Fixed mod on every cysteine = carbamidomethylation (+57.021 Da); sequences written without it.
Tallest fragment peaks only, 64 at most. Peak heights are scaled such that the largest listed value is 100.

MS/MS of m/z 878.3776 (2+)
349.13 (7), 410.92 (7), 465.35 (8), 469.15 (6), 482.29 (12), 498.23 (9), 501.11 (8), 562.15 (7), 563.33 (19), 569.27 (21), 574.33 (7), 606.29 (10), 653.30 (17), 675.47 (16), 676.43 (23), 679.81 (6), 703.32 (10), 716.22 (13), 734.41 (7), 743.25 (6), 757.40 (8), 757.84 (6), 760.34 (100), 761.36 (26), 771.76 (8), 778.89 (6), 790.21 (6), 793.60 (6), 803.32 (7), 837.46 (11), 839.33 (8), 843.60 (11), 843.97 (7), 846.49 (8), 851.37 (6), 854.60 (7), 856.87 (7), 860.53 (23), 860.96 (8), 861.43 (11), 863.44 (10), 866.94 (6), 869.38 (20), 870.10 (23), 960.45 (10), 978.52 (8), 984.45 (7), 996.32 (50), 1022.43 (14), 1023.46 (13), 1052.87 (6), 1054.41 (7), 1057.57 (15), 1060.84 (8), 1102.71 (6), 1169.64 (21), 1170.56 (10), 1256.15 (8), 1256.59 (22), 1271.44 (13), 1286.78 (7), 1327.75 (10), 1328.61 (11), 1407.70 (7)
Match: GGAGADASFFDPENASSR
Reliability: 90%
Formula: C73H106N22O29; Precursor mass error: -5.1 ppm; Backbone bonds with an ion: 7 of 17; Protein match: 6-phosphofructo-2-kinase domain-containing protein (AB1Y20_000271, A0AB34K7N1); Location: 94-111; Species: Prymnesium parvum; Neutral mass: 1754.741 Da; Order taken from the database: G1-G4, A5-D6, F10-D11, P12-A15, S16-R18
Fragment annotation: y3 (349.13) | b7-H2O (482.29) | b8-H2O (569.27) | b9-H2O (716.22) | b9 (734.41) | y7-NH3 (743.25) | y14++ (757.40) | y7 (760.34) | y7 isotope (761.36) | b10-H2O (863.44) | parent-H2O++ (869.38) | b11-H2O (978.52) | b11 (996.32) | y9 (1022.43) | y10 (1169.64) | y10 isotope (1170.56) | y11 (1256.59) | y12 (1327.75) | b15 (1407.70)

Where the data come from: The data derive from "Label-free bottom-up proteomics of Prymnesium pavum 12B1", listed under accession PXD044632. Biological source: Prymnesium parvum. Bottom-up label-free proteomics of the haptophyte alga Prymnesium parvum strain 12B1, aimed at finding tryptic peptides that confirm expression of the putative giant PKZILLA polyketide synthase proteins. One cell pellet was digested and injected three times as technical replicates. The sample: strain: 12B1; material: lyophilized cell pellet; extract: tryptic peptides (urea/SDS lysate). Cleavage enzyme: trypsin. Fragmentation by CID; spectra measured on Orbitrap Fusion. Expect fragment mass errors of up to 0.5 m/z.